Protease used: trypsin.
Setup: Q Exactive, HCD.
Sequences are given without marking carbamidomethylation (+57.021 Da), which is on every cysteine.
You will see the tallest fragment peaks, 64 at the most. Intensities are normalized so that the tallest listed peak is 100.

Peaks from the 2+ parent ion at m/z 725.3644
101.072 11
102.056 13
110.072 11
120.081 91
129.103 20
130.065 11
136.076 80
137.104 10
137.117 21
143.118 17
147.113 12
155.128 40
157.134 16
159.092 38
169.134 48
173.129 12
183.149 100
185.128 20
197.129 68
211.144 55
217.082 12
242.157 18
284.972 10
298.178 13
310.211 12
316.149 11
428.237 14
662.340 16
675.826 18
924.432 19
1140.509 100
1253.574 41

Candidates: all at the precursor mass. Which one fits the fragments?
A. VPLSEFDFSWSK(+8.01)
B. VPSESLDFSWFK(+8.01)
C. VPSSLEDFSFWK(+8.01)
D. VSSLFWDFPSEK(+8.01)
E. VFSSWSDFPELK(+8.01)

Answer A: VPLSEFDFSWSK(+8.01). Compare the matched b and y ions: 10 for A, 4 for B, 4 for C, 2 for D and 2 for E.

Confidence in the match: 0.99
Peaks accounted for:
m/z 102.056: imm E
m/z 120.081: imm F
m/z 137.117: y1-H2O
m/z 155.128: y1
m/z 159.092: imm W
m/z 169.134: a2
m/z 183.149: internal PL-CO
m/z 197.129: b2
m/z 211.144: internal PL
m/z 217.082: internal SE
m/z 242.157: y2
m/z 310.211: b3
m/z 428.237: y3
m/z 662.340: y5
m/z 675.826: y11++
m/z 924.432: y7
m/z 1140.509: y9
m/z 1253.574: y10